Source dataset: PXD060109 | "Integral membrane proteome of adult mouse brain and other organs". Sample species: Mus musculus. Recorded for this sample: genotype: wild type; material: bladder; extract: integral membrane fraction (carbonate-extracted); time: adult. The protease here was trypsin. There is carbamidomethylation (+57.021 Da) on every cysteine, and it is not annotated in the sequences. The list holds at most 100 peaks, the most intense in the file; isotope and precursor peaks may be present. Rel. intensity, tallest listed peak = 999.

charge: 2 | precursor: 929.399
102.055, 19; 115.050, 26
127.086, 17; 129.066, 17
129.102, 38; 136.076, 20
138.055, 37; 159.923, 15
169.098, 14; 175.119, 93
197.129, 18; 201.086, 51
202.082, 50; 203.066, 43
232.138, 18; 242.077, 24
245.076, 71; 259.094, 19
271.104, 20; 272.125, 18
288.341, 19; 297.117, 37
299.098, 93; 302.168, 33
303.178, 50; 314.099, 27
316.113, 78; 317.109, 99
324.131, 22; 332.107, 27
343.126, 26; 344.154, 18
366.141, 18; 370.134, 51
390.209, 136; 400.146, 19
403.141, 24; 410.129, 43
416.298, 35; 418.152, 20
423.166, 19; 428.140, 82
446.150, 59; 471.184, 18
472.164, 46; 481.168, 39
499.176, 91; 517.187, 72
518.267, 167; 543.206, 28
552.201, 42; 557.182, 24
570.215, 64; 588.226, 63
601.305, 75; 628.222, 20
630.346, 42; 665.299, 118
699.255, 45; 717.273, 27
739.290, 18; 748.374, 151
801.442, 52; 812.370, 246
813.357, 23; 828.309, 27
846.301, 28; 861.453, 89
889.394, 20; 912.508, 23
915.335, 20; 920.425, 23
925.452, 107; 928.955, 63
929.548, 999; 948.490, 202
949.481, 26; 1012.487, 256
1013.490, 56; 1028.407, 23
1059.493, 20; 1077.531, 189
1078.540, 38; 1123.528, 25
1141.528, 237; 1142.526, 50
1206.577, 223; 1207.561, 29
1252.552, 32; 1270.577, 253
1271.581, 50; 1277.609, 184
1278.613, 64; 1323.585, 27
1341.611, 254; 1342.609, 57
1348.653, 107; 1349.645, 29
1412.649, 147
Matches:
- GGSDEAAEESLFM[Oxidation]QSQR (high)
Molecular formula: C74H116N22O32S
Calculated mass: 1856.7847 Da
Bonds covered: 15 of 16
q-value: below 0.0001
Observed mass: 1856.783 Da
Residues whose order the peaks leave open: none
Peak identities: 1012.487 = y(8) | 1341.611 = y(11) | 1270.577 = y(10) | 812.370 = y(6) | 1141.528 = y(9) | 1206.577 = y(10)-CH4SO | 948.490 = y(8)-CH4SO | 1077.531 = y(9)-CH4SO | 1277.609 = y(11)-CH4SO | 518.267 = y(4) | 748.374 = y(6)-CH4SO | 1412.649 = y(12) | 390.209 = y(3) | 665.299 = y(5) | 925.452 = y(7) | 1348.653 = y(12)-CH4SO | 317.109 = b(4) | 299.098 = b(4)-H2O | 175.119 = y(1) | 499.176 = b(6)-H2O | 861.453 = y(7)-CH4SO | 428.140 = b(5)-H2O | 316.113 = int DEA | 601.305 = y(5)-CH4SO | 517.187 = b(6) | 245.076 = int DE | 570.215 = b(7)-H2O | 1278.613 = y(11)-CH4SO iso1 | 588.226 = b(7) | 446.150 = b(5) | 1342.609 = y(11) iso1 | 1013.490 = y(8) iso1 | 201.086 = int EA | 303.178 = y(2) | 1142.526 = y(9) iso1 | 202.082 = b(3) | 1271.581 = y(10) iso1 | 699.255 = b(8)-H2O | 203.066 = int SD | 1078.540 = y(9)-CH4SO iso1 | 1252.552 = y(10)-H2O | 1349.645 = y(12)-CH4SO iso1 | 846.301 = b(9) | 717.273 = b(8) | 1323.585 = y(11)-H2O | 314.099 = int SDE-H2O | 332.107 = int SDE | 828.309 = b(9)-H2O | 115.050 = b(2) | 1123.528 = y(9)-H2O | 1028.407 = b(11)-H2O | 915.335 = b(10)-H2O | 102.055 = imm E | 423.166 = int FM[Oxidation]Q | 259.094 = int EE | 344.154 = int QSQ | 272.125 = int EAA